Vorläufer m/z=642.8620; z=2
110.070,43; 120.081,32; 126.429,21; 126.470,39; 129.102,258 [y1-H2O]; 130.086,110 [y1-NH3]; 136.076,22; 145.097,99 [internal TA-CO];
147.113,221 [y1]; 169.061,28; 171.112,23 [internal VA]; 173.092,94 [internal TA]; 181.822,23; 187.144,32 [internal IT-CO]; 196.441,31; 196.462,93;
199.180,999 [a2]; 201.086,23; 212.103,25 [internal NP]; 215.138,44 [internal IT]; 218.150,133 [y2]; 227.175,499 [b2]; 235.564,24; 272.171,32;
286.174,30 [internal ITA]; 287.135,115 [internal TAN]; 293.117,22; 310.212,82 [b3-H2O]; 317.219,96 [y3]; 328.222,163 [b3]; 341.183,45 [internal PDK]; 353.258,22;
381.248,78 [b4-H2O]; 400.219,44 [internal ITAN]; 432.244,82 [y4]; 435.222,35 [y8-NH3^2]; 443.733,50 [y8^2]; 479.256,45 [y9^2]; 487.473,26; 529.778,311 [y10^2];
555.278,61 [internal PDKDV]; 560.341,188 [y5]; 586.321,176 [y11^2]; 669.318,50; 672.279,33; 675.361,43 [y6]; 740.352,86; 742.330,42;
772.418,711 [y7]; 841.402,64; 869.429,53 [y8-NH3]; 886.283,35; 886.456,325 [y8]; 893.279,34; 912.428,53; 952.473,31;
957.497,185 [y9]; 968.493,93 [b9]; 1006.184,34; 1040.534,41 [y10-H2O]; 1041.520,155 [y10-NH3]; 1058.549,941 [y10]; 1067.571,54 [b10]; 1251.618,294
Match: IITANPDKDVAK (confident, 99%)
Chemical formula: C56H97N15O19
Calculated mass: 1283.7085 Da
Error: +0.7 ppm
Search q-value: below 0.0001
Source protein: MEK1 (mek1, A0A8S8ZES9)
Position in protein: 251-262
Taxon: Sordaria macrospora
Neutral mass: 1283.709 Da

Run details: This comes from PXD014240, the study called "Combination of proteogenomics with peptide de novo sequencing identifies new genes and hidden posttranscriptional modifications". Organism of origin: Sordaria macrospora. enzyme=trypsin.